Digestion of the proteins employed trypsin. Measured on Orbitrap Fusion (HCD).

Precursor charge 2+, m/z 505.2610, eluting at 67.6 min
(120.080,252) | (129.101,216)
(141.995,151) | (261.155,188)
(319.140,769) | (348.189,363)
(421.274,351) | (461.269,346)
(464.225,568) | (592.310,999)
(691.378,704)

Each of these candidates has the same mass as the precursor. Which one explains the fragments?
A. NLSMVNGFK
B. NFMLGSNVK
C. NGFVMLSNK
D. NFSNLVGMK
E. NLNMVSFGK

C fits best. Matching the b and y ions to the spectrum gives 0 for A, 0 for B, 6 for C, 0 for D and 0 for E.

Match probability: 99%
Fragment annotation: y5 at 592.310; b3 at 319.140; y6 at 691.378; y3 at 348.189; y4 at 461.269; imm. F at 120.080; y1-H2O at 129.101; y2 at 261.155